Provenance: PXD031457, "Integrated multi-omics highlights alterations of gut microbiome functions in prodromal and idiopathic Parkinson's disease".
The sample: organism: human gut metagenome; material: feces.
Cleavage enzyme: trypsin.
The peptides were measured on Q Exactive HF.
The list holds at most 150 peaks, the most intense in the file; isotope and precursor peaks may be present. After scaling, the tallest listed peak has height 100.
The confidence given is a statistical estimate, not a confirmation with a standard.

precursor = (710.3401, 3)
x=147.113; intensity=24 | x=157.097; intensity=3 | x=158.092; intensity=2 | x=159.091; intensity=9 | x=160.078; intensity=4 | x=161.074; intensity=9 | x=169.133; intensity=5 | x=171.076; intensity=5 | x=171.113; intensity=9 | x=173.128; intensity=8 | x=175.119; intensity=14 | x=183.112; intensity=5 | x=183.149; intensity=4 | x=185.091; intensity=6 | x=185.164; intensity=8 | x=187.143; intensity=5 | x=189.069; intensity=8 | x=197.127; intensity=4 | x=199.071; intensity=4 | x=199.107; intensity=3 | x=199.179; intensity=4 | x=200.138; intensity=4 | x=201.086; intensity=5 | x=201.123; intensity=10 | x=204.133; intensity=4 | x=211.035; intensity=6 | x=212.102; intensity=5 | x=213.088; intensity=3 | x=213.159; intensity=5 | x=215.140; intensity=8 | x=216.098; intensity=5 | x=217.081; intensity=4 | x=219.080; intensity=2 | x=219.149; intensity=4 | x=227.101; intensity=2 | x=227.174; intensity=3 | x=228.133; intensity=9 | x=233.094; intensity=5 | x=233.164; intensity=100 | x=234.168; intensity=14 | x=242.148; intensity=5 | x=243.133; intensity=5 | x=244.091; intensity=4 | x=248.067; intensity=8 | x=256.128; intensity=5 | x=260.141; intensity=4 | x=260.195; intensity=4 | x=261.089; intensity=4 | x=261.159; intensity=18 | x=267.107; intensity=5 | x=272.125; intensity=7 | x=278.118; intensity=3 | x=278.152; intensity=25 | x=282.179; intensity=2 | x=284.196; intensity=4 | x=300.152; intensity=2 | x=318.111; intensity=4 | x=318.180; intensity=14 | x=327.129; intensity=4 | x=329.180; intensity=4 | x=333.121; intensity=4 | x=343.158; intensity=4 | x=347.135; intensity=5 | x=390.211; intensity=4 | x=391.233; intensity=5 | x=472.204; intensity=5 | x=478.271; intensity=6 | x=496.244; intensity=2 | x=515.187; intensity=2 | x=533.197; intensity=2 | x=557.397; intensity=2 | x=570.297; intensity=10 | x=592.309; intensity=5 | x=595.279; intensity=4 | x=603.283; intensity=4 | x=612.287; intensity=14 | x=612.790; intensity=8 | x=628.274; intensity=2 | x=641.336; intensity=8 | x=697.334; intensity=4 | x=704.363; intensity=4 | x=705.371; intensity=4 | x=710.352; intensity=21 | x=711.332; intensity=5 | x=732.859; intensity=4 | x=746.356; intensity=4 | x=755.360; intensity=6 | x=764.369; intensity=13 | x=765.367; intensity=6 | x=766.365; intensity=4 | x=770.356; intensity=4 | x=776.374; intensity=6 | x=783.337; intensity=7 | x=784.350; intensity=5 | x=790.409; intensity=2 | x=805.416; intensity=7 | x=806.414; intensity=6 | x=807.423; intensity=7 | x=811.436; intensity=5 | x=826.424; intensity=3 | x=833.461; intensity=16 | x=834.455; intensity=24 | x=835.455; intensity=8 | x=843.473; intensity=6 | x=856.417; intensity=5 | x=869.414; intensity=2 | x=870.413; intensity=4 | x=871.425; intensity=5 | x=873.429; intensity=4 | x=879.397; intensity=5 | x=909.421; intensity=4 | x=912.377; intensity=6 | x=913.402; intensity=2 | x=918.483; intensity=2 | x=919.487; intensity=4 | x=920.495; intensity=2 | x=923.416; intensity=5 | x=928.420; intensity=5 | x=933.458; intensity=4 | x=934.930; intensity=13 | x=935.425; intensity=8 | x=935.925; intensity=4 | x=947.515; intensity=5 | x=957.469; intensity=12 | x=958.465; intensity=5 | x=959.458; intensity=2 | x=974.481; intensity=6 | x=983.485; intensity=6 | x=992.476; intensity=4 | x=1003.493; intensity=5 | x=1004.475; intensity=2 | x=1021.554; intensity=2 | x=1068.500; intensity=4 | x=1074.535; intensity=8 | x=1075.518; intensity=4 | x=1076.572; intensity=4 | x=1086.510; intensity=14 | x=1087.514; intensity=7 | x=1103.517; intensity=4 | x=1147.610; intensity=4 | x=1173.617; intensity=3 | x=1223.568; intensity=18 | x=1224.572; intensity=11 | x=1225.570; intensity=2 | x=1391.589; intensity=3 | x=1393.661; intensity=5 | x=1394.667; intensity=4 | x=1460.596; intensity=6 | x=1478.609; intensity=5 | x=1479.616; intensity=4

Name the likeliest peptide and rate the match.
FIGMESAGIHETTYNSIMK 0.99

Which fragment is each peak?
233.164 -> a2, 278.152 -> y2, 147.113 -> y1, 1223.568 -> y10, 261.159 -> b2, 1086.510 -> y9, 318.180 -> b3, 612.287 -> y10(2+), 234.168 -> a2 isotope, 934.930 -> y17(2+), 957.469 -> y8, 1224.572 -> y10 isotope, 935.425 -> y17(2+) isotope, 612.790 -> y10(2+) isotope, 1087.514 -> y9 isotope, 478.271 -> y4, 776.374 -> y14(2+), 391.233 -> y3, 216.098 -> internal SAG, 592.309 -> y5, 958.465 -> y8 isotope, 1393.661 -> y12, 242.148 -> internal AGI, 856.417 -> y7, 318.111 -> internal GME, 1068.500 -> y9-H2O, 329.180 -> internal SAGI, 603.283 -> y10-H2O(2+), 260.141 -> y2-H2O, 935.925 -> y17(2+) 2nd isotope, 697.334 -> y12(2+), 732.859 -> y13(2+), 1394.667 -> y12 isotope, 1225.570 -> y10 2nd isotope

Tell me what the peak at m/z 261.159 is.
m/z: 261.159 | Ion: b2 | Description: the first 2 residues (FI), charge 1+

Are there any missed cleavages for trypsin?
There are none.

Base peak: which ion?
m/z 233.164 is due to a2, that is, the first 2 residues (FI), charge 1+, minus CO.